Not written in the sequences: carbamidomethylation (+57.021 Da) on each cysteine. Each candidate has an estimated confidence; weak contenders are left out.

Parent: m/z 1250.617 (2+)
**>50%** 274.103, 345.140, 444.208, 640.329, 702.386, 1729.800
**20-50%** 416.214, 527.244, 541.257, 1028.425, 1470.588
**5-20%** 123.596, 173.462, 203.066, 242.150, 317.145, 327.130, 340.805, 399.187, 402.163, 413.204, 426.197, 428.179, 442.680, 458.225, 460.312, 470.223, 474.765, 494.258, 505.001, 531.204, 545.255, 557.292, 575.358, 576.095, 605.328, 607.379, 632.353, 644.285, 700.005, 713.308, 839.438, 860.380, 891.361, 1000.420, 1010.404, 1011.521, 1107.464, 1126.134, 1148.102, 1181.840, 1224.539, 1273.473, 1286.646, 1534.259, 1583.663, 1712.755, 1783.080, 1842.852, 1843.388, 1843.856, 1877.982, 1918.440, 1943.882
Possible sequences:
1) SDAAVLTIPACDFQATHPVMDLK (firm, 99%)
Mods: only the fixed ones | Bond coverage: 12 of 22 | Order not shown by the fragments: S1-D2, P9-D12, F13-Q14, A15-T16, V19-K23
Fragment assignments: [(345.14, "b4"), (1729.80, "y15"), (444.21, "b5"), (640.33, "b7-H2O"), (274.10, "b3"), (702.39, "y6"), (416.21, "a5"), (557.29, "b6"), (839.44, "y7"), (1843.86, "y16 13C"), (426.20, "b5-H2O"), (1286.65, "y11"), (1712.76, "y15-NH3"), (1011.52, "y9"), (327.13, "b4-H2O"), (317.15, "a4"), (1842.85, "y16"), (605.33, "y5"), (203.07, "b2"), (242.15, "AAV internal")]

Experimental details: The sample was prepared from Homo sapiens. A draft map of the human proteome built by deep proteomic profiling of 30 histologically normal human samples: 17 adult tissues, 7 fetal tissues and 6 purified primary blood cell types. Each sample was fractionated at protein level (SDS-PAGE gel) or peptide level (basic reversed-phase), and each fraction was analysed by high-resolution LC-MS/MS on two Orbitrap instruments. Recorded for this sample: clinical group: histologically normal; time: adult; material: retina; extract: basic reversed-phase peptide fractionation; method: basic reversed-phase fractionation, LTQ Orbitrap Elite; fraction: 16. The proteins were cleaved with trypsin. Dissociation method: HCD.